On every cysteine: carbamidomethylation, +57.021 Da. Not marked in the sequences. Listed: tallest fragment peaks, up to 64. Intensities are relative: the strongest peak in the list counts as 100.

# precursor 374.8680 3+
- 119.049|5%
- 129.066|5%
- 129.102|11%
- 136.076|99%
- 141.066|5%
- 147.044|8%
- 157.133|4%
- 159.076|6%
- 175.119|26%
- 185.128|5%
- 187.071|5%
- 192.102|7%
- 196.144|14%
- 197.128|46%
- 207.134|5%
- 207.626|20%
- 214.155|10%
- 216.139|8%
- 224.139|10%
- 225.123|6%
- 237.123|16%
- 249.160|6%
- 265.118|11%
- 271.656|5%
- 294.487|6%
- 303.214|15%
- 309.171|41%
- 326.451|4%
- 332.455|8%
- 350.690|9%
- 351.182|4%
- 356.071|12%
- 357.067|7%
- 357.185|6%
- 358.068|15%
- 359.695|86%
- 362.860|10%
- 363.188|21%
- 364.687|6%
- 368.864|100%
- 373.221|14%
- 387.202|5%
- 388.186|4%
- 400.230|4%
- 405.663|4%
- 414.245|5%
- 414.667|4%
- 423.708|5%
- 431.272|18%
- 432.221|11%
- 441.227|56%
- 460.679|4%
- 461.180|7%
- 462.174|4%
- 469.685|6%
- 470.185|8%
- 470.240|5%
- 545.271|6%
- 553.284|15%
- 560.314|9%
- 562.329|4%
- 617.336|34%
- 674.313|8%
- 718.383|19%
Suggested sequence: QLYTGEQKR, firm
Calculated mass: 1121.5829 Da
Precursor error: -0.7 ppm
Matched intensity: 70%
Cleavages seen: 7 of 8
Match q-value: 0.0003
Measured neutral mass: 1121.582 Da
Ions assigned: 136.076 imm Y, 141.066 int TG-H2O, 159.076 int TG, 175.119 y1+, 187.071 int GE, 207.626 y3-NH3++, 214.155 a2+, 216.139 y3++, 224.139 b2-H2O+, 225.123 b2-NH3+, 237.123 int YT-CO, 265.118 int YT, 271.656 y4-H2O++, 294.487 y7+++, 303.214 y2+, 309.171 y5++, 350.690 y6-H2O++, 351.182 y6-NH3++, 359.695 y6++, 368.864 precursor-H2O+++, 387.202 b3-H2O+, 388.186 b3-NH3+, 414.245 y3-NH3+, 431.272 y3+, 432.221 y7-H2O++, 441.227 y7++, 545.271 b5-H2O+, 560.314 y4+, 617.336 y5+, 674.313 b6-H2O+, 718.383 y6+

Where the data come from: Digestion enzyme: trypsin. Instrument of acquisition: Orbitrap Astral.